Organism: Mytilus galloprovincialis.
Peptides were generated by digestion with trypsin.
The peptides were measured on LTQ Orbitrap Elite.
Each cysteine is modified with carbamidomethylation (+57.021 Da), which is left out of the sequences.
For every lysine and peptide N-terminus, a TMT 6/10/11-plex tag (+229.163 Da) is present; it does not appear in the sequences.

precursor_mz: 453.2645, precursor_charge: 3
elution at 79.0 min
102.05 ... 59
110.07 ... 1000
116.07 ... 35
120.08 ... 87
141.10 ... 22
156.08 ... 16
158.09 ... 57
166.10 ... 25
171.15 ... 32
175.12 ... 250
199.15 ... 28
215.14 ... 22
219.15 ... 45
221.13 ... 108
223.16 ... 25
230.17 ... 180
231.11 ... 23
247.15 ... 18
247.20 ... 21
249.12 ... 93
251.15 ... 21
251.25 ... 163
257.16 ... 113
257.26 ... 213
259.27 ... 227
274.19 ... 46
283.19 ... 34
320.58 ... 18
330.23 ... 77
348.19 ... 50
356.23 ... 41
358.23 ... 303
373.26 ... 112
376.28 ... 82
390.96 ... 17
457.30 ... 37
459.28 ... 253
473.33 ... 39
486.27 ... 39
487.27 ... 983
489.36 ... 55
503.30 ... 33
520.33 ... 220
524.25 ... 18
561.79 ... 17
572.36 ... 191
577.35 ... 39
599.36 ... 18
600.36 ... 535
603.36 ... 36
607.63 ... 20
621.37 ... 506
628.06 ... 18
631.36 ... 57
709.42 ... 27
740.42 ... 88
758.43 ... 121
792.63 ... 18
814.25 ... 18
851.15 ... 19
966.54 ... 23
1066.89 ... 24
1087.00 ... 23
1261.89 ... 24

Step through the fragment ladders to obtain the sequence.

For the precursor at m/z 453.2645 in charge state 3+, the neutral mass is 1356.772 Da.

y-ion series, C-terminus onward, starting at 19.018 (water plus a proton):
y1 175.12: +156.10 = R
y2 274.19: +99.07 = V
y3 373.26: +99.07 = V
y4 520.33: +147.07 = F
y5 621.37: +101.04 = T
y6 758.43: +137.06 = H
Step from the final y ion to the whole peptide (MH+): 599.35 = a gap, left open

Reading from the N-terminal end, the b series starts at a proton (1.007):
b1 358.23: +357.22 = Q with the terminal +229.16
b2 487.27: +129.04 = E
b3 600.36: +113.09 = L/I

The match is QELHTFVVR (calculated mass 1356.772 Da). The ladders do not distinguish L from I.

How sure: 99%
Explained peaks:
immonium E 102.05
immonium H 110.07
immonium F 120.08
y1-NH3 158.09
int VV-CO 171.15
y1 175.12
int VV 199.15
int FV-CO 219.15
int TF-CO 221.13
int LH-CO 223.16
cleaved tag 230.17
int TF-H2O 231.11
int FV 247.15
int TF 249.12
int LH 251.15
y2-NH3 257.16
y2 274.19
a1 330.23
int TFV 348.19
y3-NH3 356.23
b1 358.23
y3 373.26
a2 459.28
b2 487.27
y4-NH3 503.30
y4 520.33
a3 572.36
b3 600.36
y5-H2O 603.36
y5 621.37
y6-H2O 740.42
y6 758.43